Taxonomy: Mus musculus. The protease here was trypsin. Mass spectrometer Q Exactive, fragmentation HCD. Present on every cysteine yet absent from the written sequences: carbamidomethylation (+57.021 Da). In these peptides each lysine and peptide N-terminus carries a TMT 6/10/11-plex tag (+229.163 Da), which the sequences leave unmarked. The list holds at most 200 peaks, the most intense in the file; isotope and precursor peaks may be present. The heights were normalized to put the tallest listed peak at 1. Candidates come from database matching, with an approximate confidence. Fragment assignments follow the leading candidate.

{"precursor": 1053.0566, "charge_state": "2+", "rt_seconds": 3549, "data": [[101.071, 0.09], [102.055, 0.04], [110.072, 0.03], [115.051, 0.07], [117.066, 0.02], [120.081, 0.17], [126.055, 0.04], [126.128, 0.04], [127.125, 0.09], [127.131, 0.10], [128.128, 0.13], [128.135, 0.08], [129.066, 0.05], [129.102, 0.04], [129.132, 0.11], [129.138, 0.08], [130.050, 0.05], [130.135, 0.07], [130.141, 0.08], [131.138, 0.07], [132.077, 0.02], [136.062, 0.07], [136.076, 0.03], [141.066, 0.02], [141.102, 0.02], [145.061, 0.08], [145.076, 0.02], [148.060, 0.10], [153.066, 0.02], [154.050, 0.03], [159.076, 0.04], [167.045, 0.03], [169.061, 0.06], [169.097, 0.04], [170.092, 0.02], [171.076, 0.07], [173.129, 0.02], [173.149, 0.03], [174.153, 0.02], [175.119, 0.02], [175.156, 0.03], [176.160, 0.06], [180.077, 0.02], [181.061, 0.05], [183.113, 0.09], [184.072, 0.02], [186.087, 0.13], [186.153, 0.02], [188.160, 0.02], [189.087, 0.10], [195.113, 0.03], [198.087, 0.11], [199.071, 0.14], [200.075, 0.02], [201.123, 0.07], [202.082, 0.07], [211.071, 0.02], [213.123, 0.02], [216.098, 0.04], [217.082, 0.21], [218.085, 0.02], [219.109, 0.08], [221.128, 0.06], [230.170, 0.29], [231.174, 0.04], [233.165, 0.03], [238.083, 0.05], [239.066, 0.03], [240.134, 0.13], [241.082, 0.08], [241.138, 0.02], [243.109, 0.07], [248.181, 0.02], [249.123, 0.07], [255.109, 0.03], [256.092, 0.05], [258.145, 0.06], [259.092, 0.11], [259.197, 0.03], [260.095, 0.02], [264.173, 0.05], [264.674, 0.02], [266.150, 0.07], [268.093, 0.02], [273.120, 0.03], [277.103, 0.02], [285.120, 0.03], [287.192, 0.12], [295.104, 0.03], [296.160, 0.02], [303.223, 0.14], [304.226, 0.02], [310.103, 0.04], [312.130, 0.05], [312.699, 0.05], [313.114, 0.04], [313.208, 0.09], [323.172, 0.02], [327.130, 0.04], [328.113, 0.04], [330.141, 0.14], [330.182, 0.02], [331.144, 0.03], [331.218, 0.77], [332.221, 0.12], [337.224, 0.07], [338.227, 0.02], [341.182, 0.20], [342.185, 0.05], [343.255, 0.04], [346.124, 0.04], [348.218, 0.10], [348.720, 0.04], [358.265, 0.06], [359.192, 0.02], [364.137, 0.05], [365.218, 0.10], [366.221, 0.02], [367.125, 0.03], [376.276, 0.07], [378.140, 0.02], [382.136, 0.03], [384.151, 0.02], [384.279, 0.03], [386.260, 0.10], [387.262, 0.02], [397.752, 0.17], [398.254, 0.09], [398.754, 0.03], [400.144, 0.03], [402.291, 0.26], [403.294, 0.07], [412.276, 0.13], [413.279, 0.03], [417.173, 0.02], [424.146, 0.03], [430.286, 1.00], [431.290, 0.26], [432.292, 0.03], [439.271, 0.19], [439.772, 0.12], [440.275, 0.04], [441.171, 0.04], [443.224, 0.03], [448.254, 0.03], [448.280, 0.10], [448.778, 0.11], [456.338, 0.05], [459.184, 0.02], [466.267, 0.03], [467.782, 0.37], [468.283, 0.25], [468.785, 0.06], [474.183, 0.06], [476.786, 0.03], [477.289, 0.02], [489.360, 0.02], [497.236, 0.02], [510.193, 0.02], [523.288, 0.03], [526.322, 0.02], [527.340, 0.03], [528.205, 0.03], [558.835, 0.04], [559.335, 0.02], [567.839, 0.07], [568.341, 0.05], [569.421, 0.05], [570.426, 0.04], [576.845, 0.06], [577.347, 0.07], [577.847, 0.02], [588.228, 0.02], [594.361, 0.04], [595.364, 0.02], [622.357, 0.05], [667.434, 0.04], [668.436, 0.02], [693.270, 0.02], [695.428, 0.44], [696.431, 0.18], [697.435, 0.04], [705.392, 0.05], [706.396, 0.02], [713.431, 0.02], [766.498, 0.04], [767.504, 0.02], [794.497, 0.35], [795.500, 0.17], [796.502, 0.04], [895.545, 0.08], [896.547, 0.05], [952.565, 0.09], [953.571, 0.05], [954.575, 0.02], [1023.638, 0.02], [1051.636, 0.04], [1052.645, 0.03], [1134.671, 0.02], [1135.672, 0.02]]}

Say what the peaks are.
* 148.060 = y1
* 277.103 = y2
* 364.137 = y3
* 693.270 = y7
* 331.218 = b1
* 430.286 = b2
* 527.340 = b3
* 695.428 = b5
* 794.497 = b6
* 895.545 = b7
* 952.565 = b8
* 130.050 = y1-H2O
* 259.092 = y2-H2O
* 346.124 = y3-H2O
* 474.183 = y4-H2O
* 588.228 = y6-H2O
* 412.276 = b2-H2O
* 1134.671 = b10-H2O
* 303.223 = a1
* 402.291 = a2
* 667.434 = a5
* 766.498 = a6
* 184.072 = internal-SGG-H2O
* 202.082 = internal-SGG
* 240.134 = internal-VTG-H2O
* 243.109 = internal-GGQ
* 255.109 = internal-GQS-H2O
* 258.145 = internal-VTG
* 266.150 = internal-PPA
* 273.120 = internal-GQS
* 330.141 = internal-SGGQ
* 359.192 = internal-TGVT
* 365.218 = internal-VPPA
* 466.267 = internal-PPAVT
* 523.288 = internal-PPAVTG
* 101.071 = imm. Q
* 102.055 = imm. E
* 120.081 = imm. F
* 230.170 = whole tag
* 126.128 = reporter
* 127.125 = reporter
* 127.131 = reporter
* 128.128 = reporter
* 128.135 = reporter
* 129.132 = reporter
* 129.138 = reporter
* 130.135 = reporter
* 130.141 = reporter
* 131.138 = reporter
* 231.174 = whole tag 13C
* 241.138 = internal-VTG-H2O 13C
* 260.095 = y2-H2O 13C
* 304.226 = a1 13C
* 331.144 = internal-SGGQ 13C
* 332.221 = b1 13C
* 366.221 = internal-VPPA 13C
* 403.294 = a2 13C
* 413.279 = b2-H2O 13C
* 431.290 = b2 13C
* 432.292 = b2 13C2
* 668.436 = a5 13C
* 696.431 = b5 13C
* 697.435 = b5 13C2
* 767.504 = a6 13C
* 795.500 = b6 13C
* 796.502 = b6 13C2
* 896.547 = b7 13C
* 953.571 = b8 13C
* 954.575 = b8 13C2
* 1135.672 = b10-H2O 13C

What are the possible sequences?
#1 TVPPAVTGVTFLSGGQSEE [high]